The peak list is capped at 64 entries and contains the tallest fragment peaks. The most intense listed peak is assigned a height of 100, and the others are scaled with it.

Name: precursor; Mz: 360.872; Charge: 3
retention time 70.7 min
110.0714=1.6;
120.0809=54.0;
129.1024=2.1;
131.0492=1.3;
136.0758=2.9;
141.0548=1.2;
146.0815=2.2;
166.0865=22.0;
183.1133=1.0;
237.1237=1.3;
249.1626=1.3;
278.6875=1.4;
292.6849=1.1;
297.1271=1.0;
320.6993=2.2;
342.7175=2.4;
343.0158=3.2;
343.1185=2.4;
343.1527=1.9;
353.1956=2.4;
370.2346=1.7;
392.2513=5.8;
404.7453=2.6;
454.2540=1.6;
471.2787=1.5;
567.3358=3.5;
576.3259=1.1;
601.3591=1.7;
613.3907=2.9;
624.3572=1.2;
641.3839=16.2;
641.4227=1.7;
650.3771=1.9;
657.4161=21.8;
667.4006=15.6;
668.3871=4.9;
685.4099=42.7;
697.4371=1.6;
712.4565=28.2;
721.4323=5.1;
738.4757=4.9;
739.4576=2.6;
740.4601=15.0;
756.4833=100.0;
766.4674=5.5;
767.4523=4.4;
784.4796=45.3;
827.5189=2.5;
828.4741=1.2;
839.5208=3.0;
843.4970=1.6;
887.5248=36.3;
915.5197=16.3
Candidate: RTRGLTVMF
Certainty: 0.99
Mods: none
Molecular formula: C47H81N15O12S
Share of listed intensity explained: 74%
Backbone bonds with an ion: 5 of 8
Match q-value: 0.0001
Measured neutral mass: 1079.594 Da
Order not shown by the fragments: R1-G4
Assigned peaks: 120.0809 immonium F, 166.0865 y1, 292.6849 b5^2+, 297.1271 y2, 454.2540 b4-NH3, 471.2787 b4, 567.3358 b5-NH3, 657.4161 a6, 667.4006 b6-H2O, 668.3871 b6-NH3, 685.4099 b6, 756.4833 a7, 766.4674 b7-H2O, 767.4523 b7-NH3, 784.4796 b7, 887.5248 a8, 915.5197 b8

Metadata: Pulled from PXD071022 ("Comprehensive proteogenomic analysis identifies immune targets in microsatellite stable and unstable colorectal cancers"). The sample comes from Homo sapiens. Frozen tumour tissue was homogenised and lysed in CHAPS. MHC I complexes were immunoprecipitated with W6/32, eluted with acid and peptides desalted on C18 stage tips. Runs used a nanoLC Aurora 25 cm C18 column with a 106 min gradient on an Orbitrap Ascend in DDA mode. Experimental condition: material: primary tumor tissue (colon); clinical group: colorectal adenocarcinoma; extract: HLA class I peptides (W6/32 immunoprecipitation). Data were acquired on peptides that had not been treated with a protease. Data acquired on Orbitrap Ascend.